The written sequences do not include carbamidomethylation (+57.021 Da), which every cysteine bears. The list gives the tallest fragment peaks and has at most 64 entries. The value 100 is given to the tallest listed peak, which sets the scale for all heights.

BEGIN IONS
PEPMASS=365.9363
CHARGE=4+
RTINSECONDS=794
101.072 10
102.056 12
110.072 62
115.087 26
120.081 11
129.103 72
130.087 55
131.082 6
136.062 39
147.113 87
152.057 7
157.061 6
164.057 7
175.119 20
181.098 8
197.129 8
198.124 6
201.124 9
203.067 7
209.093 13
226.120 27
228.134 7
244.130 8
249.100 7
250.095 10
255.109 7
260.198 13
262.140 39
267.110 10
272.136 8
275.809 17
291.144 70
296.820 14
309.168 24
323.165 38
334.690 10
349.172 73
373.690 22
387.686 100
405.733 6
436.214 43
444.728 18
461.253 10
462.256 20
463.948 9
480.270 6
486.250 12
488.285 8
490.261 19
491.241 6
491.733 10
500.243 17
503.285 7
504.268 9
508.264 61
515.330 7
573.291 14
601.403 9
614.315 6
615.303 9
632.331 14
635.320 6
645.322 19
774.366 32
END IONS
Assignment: DRVHHEPQLSDK, probability 0.99
Formula: C61H97N21O21; Theoretical neutral mass: 1459.7168 Da; Share of listed intensity explained: 69%; Bonds covered: 9 of 11; From protein: Calumenin (CALU, O43852); Residues: 26-37; Precursor neutral mass: 1459.716 Da; Order not shown by the fragments: D1-R2, V3-H4
Assigned peaks: 147.113 -> y1+ +K; 262.140 -> y2+ +D; 349.172 -> y3+ +S; 462.256 -> y4+ +L; 272.136 -> b2+ +DR; 508.264 -> b4+ +VH; 645.322 -> b5+ +H; 323.165 -> b5++; 774.366 -> b6+ +E; 387.686 -> b6++; 436.214 -> b7++ +P; 291.144 -> b7+++; 500.243 -> b8++ +Q; 129.103 -> y1-H2O+; 130.087 -> y1-NH3+; 244.130 -> y2-H2O+; 573.291 -> y5-NH3+; 255.109 -> b2-NH3+; 491.241 -> b4-NH3+; 491.733 -> b8-NH3++; 480.270 -> a4+; 198.124 -> int PQ-CO; 201.124 -> int LS; 203.067 -> int SD; 226.120 -> int PQ; 249.100 -> int HE-H2O; 267.110 -> int HE; 101.072 -> imm Q; 102.056 -> imm E; 110.072 -> imm H

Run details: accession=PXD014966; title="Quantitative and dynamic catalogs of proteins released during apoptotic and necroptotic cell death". The sample analysed here came from Homo sapiens. Conditions of this sample: treatment: vehicle (DMSO); time: 7 h; method: label-free. Protein cleavage by trypsin. Fragmentation mode: HCD.